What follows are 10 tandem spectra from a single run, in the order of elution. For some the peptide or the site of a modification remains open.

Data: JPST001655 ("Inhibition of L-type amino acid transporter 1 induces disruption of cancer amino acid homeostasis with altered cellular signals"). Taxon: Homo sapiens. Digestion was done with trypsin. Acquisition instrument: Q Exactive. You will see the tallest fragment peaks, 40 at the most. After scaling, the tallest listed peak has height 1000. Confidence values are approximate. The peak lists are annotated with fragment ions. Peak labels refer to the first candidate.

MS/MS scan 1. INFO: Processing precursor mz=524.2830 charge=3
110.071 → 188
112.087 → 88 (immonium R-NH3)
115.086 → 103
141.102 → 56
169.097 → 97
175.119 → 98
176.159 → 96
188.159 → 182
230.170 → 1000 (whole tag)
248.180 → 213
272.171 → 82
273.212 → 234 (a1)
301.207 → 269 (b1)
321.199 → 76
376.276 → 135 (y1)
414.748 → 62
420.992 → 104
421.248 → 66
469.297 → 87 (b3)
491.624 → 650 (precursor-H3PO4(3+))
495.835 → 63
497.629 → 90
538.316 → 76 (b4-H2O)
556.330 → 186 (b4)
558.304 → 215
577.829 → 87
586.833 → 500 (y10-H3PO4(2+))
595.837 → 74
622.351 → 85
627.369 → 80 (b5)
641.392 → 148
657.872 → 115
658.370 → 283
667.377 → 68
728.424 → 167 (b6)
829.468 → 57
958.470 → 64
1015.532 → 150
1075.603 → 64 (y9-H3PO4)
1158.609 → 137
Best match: [+229.1629]-APASATSGS[+79.9663]RK[+229.1629] (0.50) / [+229.1629]-APASATS[+79.9663]GSRK[+229.1629] (0.35) / [+229.1629]-APASAT[+79.9663]SGSRK[+229.1629] (0.10)
The fragments leave the site open.

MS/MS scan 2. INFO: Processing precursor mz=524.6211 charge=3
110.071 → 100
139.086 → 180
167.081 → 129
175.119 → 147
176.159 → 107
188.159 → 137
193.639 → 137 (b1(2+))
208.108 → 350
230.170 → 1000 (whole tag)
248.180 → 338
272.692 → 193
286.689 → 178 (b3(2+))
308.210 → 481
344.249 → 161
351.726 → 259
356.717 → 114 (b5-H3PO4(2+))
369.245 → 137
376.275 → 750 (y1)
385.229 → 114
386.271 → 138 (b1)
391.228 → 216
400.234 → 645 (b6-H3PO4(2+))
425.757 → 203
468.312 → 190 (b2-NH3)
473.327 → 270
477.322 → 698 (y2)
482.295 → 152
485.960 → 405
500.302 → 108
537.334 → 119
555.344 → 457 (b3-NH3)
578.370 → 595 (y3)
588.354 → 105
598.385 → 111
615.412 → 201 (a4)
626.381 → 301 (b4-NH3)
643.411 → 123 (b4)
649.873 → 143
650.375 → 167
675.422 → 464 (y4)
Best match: [+229.1629]-RVSAS[+79.9663]SPTTK[+229.1629] (0.70) / [+229.1629]-RVSASS[+79.9663]PTTK[+229.1629] (0.30)
The fragments leave the site open.

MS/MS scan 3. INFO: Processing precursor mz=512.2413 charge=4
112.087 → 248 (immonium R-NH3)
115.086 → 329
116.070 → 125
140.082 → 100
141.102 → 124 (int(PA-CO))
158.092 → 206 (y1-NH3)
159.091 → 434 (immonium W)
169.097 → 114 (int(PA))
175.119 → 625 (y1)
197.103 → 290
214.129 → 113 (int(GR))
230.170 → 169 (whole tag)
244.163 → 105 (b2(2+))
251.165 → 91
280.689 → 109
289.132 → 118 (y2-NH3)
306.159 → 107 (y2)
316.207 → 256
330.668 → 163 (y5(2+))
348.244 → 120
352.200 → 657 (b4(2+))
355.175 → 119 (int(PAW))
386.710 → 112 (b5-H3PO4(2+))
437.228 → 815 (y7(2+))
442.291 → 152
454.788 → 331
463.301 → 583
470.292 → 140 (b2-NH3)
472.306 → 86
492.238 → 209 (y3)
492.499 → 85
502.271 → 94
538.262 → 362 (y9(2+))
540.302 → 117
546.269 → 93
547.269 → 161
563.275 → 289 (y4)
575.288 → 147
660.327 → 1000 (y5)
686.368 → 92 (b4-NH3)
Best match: [+229.1629]-TRTDS[+79.9663]TSDGRPAWMR (0.65) / [+229.1629]-TRTDSTS[+79.9663]DGRPAWMR (0.20) / [+229.1629]-TRTDST[+79.9663]SDGRPAWMR (0.10)
The fragments leave the site open.

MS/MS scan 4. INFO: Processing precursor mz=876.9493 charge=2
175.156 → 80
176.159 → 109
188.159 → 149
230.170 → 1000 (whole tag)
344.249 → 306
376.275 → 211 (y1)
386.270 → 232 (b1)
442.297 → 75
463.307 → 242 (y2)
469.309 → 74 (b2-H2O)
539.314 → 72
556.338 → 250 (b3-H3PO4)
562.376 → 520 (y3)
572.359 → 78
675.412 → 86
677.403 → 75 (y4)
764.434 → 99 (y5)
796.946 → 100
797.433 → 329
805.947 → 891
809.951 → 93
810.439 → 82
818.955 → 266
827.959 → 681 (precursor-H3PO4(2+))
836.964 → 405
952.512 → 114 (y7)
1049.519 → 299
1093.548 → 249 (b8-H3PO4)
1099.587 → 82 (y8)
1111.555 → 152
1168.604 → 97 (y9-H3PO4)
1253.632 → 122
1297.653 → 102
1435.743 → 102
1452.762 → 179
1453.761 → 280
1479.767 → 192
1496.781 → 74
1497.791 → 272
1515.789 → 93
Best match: [+229.1629]-RTS[+79.9663]FSTSDVSK[+229.1629] (0.80) / [+229.1629]-RT[+79.9663]SFSTSDVSK[+229.1629] (0.20)
The fragments leave the site open.

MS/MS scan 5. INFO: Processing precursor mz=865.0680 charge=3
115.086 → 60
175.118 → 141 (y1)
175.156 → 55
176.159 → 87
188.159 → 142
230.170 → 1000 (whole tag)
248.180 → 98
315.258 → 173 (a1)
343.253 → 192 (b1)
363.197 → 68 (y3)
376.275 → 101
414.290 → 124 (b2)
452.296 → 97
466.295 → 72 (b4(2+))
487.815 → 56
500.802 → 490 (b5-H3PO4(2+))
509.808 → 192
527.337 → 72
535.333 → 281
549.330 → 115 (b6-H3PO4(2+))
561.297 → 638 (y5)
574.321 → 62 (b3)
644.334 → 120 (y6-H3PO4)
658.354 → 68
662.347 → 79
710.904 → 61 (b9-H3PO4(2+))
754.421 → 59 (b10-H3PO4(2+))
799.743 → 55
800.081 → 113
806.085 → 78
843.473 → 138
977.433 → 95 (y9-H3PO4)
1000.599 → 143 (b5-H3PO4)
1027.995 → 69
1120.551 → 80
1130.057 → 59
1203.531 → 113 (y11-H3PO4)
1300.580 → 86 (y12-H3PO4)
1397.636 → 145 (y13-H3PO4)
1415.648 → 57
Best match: [+229.1629]-IAC[+57.0215]K[+229.1629]S[+79.9663]PPPESMDT[+79.9663]PTSTR (0.95)
Precursor mass error: +1.9 ppm

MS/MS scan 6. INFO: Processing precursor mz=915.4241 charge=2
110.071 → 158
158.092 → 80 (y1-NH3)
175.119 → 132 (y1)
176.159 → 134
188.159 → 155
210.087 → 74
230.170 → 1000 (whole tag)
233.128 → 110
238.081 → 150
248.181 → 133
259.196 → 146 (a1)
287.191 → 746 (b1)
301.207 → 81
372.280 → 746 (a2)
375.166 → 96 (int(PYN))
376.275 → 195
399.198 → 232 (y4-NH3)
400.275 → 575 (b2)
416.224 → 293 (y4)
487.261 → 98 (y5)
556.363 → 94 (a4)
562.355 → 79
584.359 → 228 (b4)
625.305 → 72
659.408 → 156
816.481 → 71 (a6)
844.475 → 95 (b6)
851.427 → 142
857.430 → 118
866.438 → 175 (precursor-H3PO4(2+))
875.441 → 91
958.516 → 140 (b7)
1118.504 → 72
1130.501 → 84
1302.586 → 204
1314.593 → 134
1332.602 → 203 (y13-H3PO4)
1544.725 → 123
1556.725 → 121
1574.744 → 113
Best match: [+229.1629]-GLPSPYNMSS[+79.9663]APGSR (0.50) / [+229.1629]-GLPSPYNMS[+79.9663]SAPGSR (0.50)
The fragments leave the site open.

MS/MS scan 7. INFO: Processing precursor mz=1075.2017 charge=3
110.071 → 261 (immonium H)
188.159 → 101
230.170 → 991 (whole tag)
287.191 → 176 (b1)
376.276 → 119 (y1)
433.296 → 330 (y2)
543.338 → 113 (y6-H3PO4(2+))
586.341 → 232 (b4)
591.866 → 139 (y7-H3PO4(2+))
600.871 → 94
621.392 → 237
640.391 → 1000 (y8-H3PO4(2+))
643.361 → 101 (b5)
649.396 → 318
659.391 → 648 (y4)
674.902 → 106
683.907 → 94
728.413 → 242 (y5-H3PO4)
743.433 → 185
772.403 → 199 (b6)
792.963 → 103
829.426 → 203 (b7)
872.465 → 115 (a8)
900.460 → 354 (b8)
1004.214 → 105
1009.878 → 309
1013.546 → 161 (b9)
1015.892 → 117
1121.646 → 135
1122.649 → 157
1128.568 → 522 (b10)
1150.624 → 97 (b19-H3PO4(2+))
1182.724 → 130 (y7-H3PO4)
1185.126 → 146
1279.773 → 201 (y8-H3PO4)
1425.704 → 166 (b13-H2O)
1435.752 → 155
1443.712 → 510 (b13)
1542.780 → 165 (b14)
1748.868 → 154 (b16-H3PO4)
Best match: [+229.1629]-GPTTGEGALDLSDVHS[+79.9663]PPK[+229.1629]S[+79.9663]PEGK[+229.1629] (0.95)
Precursor mass error: +0.4 ppm

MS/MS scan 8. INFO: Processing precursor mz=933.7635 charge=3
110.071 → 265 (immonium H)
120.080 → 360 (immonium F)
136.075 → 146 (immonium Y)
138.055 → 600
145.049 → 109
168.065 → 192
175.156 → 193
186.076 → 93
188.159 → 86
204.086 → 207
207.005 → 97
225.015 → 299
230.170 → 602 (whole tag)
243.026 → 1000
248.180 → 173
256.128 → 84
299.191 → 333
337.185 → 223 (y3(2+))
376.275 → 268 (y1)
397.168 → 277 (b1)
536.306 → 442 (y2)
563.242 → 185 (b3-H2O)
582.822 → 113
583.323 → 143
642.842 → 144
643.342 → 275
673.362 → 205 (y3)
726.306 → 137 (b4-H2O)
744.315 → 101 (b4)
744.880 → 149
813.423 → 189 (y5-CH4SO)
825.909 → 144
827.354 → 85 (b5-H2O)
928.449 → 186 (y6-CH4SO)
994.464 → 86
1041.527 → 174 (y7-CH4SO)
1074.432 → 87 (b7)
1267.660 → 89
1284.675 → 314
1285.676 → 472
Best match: [+229.1629]-S[+79.9663]PSYTNDSTATFIIDGM[+15.9949]HC[+57.0215]K[+229.1629] (0.90)
Precursor mass error: -0.4 ppm | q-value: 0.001

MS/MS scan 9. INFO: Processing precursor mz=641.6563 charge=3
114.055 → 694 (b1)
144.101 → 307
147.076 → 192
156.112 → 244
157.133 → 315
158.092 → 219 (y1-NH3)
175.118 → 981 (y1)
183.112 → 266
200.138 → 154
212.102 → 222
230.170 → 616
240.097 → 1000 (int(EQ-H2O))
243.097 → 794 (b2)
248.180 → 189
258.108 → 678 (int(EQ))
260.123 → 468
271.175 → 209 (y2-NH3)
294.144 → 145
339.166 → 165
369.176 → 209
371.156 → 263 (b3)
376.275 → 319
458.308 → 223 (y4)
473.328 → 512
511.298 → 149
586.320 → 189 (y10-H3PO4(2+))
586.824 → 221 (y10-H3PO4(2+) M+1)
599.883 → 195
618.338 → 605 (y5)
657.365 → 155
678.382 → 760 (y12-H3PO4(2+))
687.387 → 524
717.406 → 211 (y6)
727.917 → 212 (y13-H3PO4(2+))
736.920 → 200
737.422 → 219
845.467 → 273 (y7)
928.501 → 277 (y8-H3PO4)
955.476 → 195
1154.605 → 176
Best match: [+42.0106]-AEQVALSRT[+79.9663]QVC[+57.0215]GILR (0.60) / [+42.0106]-AEQVALS[+79.9663]RTQVC[+57.0215]GILR (0.35)
The fragments leave the site open.

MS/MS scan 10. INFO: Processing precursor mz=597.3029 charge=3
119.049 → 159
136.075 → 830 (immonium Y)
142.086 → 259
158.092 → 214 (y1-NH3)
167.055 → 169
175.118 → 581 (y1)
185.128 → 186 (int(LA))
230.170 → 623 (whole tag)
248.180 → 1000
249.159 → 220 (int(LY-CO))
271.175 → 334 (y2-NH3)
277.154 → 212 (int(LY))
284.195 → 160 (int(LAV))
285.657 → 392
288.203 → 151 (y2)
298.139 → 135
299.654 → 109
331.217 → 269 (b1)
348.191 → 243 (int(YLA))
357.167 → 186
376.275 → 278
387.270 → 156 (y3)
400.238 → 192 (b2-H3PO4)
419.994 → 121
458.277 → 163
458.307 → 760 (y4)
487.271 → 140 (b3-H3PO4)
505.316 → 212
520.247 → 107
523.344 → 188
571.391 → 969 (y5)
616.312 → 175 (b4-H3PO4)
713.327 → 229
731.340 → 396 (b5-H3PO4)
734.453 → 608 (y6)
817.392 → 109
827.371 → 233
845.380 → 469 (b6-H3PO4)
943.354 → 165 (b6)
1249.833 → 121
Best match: [+229.1629]-TS[+79.9663]SEDNLYLAVLR (0.70) / [+229.1629]-TSS[+79.9663]EDNLYLAVLR (0.25)
The fragments leave the site open.